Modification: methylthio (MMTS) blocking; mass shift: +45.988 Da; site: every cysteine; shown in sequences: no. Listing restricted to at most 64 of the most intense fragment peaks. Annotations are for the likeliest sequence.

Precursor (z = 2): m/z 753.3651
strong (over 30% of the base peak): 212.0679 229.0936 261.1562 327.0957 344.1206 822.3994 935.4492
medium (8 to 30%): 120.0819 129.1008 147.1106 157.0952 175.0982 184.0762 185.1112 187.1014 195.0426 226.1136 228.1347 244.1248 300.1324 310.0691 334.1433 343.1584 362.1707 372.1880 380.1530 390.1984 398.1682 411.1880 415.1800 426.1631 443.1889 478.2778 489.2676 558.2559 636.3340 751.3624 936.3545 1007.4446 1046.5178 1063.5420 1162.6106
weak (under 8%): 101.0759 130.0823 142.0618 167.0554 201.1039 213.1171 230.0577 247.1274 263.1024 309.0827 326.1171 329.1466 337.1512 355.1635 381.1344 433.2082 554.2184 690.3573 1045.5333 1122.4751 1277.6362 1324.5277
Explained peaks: 147.1106 y1, 261.1562 y2, 390.1984 y3, 489.2676 y4, 636.3340 y5, 751.3624 y6, 822.3994 y7, 1063.5420 y9, 1162.6106 y10, 1277.6362 y11, 229.0936 b2, 344.1206 b3, 443.1889 b4, 129.1008 y1-18, 372.1880 y3-18, 1045.5333 y9-18, 1046.5178 y9-17, 212.0679 b2-17, 327.0957 b3-17, 426.1631 b4-17, 554.2184 b5-17, 228.1347 int. VQ, 263.1024 int. DF, 329.1466 int. NDV, 343.1584 int. DVQ, 362.1707 int. DFV, 433.2082 int. ADFV, 120.0819 imm F
Leading candidate: NNDVQLADFVENK
Estimated confidence: 99%
Modified residues: none
Elemental formula: C64H100N18O24
Precursor error: -0.1 ppm
Share of listed intensity explained: 62%
Backbone bonds with an ion: 10 of 12

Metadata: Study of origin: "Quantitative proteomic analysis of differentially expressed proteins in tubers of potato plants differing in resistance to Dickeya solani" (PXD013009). The specimen is from Solanum tuberosum. The study compares tuber proteomes of potato cultivars and diploid Solanum hybrid clones that are highly resistant or susceptible to the soft-rot bacterium Dickeya solani. Tubers were wounded and inoculated with bacteria, mock-inoculated with water, or left intact, and sampled 8 hours later for label-free proteomics. Sample conditions: material: tuber tissue. The proteins had been digested by trypsin. Tandem mass spectra were obtained on Q Exactive.